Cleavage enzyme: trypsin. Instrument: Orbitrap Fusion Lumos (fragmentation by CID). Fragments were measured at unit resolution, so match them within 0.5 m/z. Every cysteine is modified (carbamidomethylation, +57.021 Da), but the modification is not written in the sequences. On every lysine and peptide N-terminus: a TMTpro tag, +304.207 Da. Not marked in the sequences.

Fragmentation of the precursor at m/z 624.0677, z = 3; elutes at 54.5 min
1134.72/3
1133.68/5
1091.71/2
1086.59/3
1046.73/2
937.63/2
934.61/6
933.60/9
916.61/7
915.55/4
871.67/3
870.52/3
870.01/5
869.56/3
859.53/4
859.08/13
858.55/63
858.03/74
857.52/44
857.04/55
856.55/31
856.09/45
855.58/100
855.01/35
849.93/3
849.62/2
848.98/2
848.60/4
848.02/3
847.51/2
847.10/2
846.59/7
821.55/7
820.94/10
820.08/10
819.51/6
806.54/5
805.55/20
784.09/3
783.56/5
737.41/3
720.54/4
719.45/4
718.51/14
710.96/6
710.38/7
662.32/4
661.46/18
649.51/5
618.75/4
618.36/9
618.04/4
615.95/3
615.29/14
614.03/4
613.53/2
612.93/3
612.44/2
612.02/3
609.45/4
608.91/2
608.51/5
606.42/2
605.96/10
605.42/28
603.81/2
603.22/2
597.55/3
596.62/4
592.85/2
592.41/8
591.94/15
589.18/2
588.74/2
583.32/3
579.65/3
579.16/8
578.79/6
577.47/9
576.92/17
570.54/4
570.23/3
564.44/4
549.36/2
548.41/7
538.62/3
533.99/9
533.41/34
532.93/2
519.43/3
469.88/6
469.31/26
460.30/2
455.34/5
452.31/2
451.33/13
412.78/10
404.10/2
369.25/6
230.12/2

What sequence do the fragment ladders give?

The neutral mass calculated from the precursor m/z 624.0677 and charge 3+ is 1869.181 Da.

y ladder (C-terminus first), start = water + proton (19.018):
y1 451.33: +432.31 = K(+304.21)
y2 564.44: +113.11 = L/I
y3 661.46: +97.02 = P
y4 718.51: +57.05 = G
y5 805.55: +87.04 = S
y6 933.60: +128.05 = Q
y7 1046.73: +113.13 = L/I
y8 1133.68: +86.95 = S
End of the y ladder to MH+: 736.51 = K(+304.21) with the terminal +304.21

b ions in order from the N-terminus, measured from a proton (1.007):
b1 737.41: +736.40 = K(+304.21) with the terminal +304.21
b3 937.63: +200.22 = a gap that may be A + E, or L/I + S, or T + V (this step gives no order)

Spectrum assigned to KSIQSGPLK (calc. 1869.187 Da). Caveat: nothing in these steps tells L from I.

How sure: very high, 99%
Fragment matches: y1 (451.33), y2 (564.44), y3 (661.46), y4 (718.51), y5 (805.55), y6 (933.60), y7 (1046.73), y8 (1133.68), b1 (737.41), b2++ (412.78), b3 (937.63), b3++ (469.31), b4++ (533.41), b5++ (576.92), b6++ (605.42), precursor-H2O+++ (618.36), y1 isotope (452.31), y3 isotope (662.32), y4 isotope (719.45), y6 isotope (934.61)